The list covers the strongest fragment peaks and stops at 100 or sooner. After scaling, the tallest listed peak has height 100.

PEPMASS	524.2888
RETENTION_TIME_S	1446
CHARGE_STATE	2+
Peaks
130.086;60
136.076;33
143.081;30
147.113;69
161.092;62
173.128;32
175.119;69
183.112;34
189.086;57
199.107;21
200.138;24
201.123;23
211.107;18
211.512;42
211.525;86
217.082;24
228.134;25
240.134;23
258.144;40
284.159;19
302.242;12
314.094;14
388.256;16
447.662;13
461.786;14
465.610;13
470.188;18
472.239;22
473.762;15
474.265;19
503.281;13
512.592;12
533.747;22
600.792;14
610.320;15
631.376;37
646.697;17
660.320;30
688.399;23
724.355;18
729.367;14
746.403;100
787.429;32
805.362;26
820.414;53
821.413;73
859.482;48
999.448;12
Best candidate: TSIDKDIQK
Conf.: high
Elemental formula: C44H78N12O17; Calculated mass: 1046.5608 Da; Intensity explained: 39%; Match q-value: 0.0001; Taxon: Mus musculus
Assignments: 130.09 is y1-NH3, 147.11 is y1, 161.09 is a2, 189.09 is b2, 258.14 is y2-NH3, 284.16 is b3-H2O, 388.26 is y3, 472.24 is int IDKD, 473.76 is y8++, 503.28 is y4, 631.38 is y5, 660.32 is b6, 746.40 is y6, 859.48 is y7

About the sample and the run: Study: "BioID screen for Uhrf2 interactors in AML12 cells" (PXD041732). Taxonomy: Mus musculus. Cells lysed in BioID buffer; biotinylated proteins captured on streptavidin Dynabeads, washed, on-bead trypsin digestion overnight; peptides in 3% acetonitrile/0.1% formic acid analysed by LC-MS/MS on a Q Exactive HF. Sample conditions: strain: AML12; material: hepatocyte cell line cells; genotype: doxycycline-inducible Uhrf2-BioID; treatment: doxycycline + MG-132; dose: doxycycline 10 ug/ml, MG-132 5 uM; medium: DMEM, 10% FBS, 1% penicillin/streptomycin, 50 uM biotin; extract: streptavidin pull-down of biotinylated proteins. The sample was digested using trypsin. Recorded on Q Exactive HF.